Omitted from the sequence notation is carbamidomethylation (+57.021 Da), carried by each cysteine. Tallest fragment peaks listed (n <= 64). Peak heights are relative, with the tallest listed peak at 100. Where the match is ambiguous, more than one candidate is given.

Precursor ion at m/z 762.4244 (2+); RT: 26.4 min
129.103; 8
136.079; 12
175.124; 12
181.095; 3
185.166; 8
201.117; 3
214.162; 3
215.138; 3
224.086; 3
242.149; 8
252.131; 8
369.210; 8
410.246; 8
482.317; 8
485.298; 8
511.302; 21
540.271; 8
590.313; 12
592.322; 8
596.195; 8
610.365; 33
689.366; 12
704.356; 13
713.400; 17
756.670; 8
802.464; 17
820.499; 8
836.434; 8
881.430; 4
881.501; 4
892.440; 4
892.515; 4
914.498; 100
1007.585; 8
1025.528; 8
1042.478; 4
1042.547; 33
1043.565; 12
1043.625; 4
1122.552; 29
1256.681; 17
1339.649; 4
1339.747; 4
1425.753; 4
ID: VPATLQPLADTLER (good, 90%)
Molecular formula: C67H114N18O22; Error: -0.8 ppm; Matched intensity: 44%; Bonds covered: 5 of 13; Measured neutral mass: 1522.834 Da; Order taken from the database: V1-A3, P7-L8, A9-R14
Matched peaks:
* 914.498 = y8
* 610.365 = b6
* 1042.547 = y9
* 1256.681 = y11
* 704.356 = y6
* 242.149 = int LQ
* 369.210 = b4
* 820.499 = b8
* 1025.528 = y9-NH3
* 215.138 = int TL

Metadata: The sample: organism: Schwanniomyces etchellsii; strain: CECT 11406; material: yeast cells. Enzyme: trypsin. The experiment used TripleTOF 6600+ as its mass spectrometer.